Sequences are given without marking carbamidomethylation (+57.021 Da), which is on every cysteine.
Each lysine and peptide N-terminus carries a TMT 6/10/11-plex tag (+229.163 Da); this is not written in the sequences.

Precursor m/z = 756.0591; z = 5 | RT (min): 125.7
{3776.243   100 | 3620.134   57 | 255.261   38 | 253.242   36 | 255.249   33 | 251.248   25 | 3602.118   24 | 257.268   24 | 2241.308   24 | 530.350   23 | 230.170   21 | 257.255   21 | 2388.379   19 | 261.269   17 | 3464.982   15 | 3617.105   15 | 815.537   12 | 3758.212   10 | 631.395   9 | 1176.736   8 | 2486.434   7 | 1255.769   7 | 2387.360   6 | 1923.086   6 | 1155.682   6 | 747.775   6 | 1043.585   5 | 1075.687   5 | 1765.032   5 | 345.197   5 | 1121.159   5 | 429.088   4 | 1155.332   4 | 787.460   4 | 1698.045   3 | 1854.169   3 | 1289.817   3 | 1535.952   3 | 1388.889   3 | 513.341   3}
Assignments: 530.350 -> y3; 631.395 -> y4; 1075.687 -> y6; 1176.736 -> y7; 1289.817 -> y8; 1388.889 -> y9; 1535.952 -> y10; 1765.032 -> y12; 1923.086 -> y14; 345.197 -> b1; 815.537 -> b3; 513.341 -> b5 2+; 1255.769 -> b7; 1854.169 -> b10; 2241.308 -> b14; 1121.159 -> b14 2+; 747.775 -> b14 3+; 2388.379 -> b15; 3776.243 -> prec; 230.170 -> tag ion
Sequences that fit:
1. DIKPITEIKQTGNDFVITSKTPGK - 99%
Explained intensity: 43%; Backbone bonds with an ion: 13 of 23; Protein: Fatty acid-binding protein, liver-type (A0A3Q2GN34); Taxon: Cyprinodon variegatus; Neutral mass: 3775.259 Da

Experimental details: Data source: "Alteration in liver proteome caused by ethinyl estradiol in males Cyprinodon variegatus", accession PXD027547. This sample is of Cyprinodon variegatus origin. The sample: run type: fraction series; material: liver; sex: male; TMT mix: 5 ethinyl estradiol 100 ng/L pools and 5 solvent control (DMSO) pools; time: 7 days exposure. Proteins were proteolysed with trypsin. The instrument was LTQ Orbitrap Elite.